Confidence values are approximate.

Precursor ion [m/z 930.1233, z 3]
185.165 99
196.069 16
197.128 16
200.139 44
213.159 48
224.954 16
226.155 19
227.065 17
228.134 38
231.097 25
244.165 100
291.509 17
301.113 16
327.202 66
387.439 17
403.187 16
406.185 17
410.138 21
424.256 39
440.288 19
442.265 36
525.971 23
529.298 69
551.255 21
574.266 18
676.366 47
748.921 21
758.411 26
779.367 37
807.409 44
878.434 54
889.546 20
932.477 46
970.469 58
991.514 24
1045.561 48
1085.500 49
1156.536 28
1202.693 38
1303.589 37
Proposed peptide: VINLEDGKWSLTEFADYMFSPTPK
Chance of being right: 99%
Close rivals: none in contention
Chemical formula: C129H190N28O39S | Calculated mass: 2787.3466 Da | Share of listed intensity explained: 60% | Cleavages seen: 11 of 23 | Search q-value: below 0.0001 | Protein: Bacteriochlorophyllide d C-20 methyltransferase (bchU, Q8KGE0) | Position in protein: 72-95 | Taxon: Chlorobaculum tepidum | Neutral mass: 2787.348 Da | Order taken from the database: V1-I2, E5-F14, P21-T22, P23-K24
Assigned peaks:
  244.165 y2
  185.165 a2
  529.298 y5
  327.202 b3
  970.469 y8
  1085.500 y9
  213.159 b2
  676.366 y6
  200.139 internal IN-CO
  807.409 y7
  424.256 y4-H2O
  228.134 internal IN
  442.265 y4
  1156.536 y10
  231.097 internal TE
  410.138 internal DYM
  440.288 b4
  226.155 y2-H2O

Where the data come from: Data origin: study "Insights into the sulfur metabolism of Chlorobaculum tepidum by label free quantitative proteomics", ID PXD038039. The biological source of the sample is Chlorobaculum tepidum TLS. Experimental condition: material: whole cell lysate; time: 40 hours post incubation. The proteins had been digested by trypsin. MS/MS fragmentation: HCD.